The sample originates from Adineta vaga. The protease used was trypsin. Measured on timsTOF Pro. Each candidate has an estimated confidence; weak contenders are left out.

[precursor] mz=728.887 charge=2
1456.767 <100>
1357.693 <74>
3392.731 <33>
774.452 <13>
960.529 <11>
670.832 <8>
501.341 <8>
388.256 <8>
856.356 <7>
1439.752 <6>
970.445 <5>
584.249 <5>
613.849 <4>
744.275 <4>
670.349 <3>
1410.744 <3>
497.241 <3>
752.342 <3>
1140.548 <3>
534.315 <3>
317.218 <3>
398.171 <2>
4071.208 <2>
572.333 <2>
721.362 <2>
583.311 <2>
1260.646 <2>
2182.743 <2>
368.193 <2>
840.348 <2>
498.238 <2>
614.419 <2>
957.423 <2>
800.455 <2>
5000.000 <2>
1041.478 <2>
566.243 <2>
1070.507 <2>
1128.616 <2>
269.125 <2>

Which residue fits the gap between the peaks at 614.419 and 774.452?
The difference is 160.033, which corresponds to cysteine (C) with carbamidomethylation, residue mass 160.031.

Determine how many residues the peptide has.
Residues: 13.

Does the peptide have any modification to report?
Yep: carbamidomethylation on C7.

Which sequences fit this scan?
- VPGNEWC(cam)ILALGK 99%

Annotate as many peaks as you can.
317.218 y(3) +LGK; 388.256 y(4) +A; 501.341 y(5) +L; 614.419 y(6) +I; 774.452 y(7) +C(cam); 960.529 y(8) +W; 1260.646 y(11) +GNE; 1357.693 y(12) +P; 368.193 b(4); 497.241 b(5) +E; 1140.548 b(10); 670.349 y(12)-H2O²⁺; 670.832 y(12)-NH3²⁺; 1456.767 precursor; 269.125 internal PGN; 584.249 internal PGNEW; 744.275 internal PGNEWC(cam)